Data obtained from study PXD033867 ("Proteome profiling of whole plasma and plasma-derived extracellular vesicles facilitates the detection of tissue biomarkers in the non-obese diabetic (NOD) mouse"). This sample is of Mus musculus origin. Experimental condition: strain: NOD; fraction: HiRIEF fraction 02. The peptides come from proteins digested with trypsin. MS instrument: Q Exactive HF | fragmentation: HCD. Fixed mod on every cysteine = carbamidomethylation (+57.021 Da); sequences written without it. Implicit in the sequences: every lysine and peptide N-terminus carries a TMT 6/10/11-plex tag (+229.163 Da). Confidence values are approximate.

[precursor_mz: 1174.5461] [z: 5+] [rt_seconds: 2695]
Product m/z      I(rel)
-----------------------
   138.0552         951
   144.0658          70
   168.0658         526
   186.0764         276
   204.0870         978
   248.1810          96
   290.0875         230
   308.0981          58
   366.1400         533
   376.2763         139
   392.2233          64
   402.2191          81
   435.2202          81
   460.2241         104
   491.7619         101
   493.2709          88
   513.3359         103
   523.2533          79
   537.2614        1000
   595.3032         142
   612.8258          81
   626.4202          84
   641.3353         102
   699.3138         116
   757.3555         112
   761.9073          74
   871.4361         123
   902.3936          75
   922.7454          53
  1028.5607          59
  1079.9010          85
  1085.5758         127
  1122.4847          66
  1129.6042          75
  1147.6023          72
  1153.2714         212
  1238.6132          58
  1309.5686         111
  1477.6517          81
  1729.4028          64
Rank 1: GDTHTQILEGLQFNLTQTSEADIHK with an N-glycan of about 2612 Da, composition not settled, taking the precursor as the M+2 isotope peak
Probability: 90%
Fragment assignments: HexNAc oxonium (204.09), HexNAc fragment oxonium (138.06), HexHexNAc oxonium (366.14), HexNAc-2H2O oxonium (168.07), HexNAc-H2O oxonium (186.08), Y1^3 (1153.27), y1 (376.28), Y0^3 (1085.58), y2 (513.34), b10^2 (641.34), b7^2 (491.76), y3 (626.42), b6^2 (435.22), b9^2 (612.83), b2 (402.22), y8 (1129.60), b12^2 (761.91), HexNAc fragment oxonium (144.07), Y1^2 (1729.40), y7 (1028.56)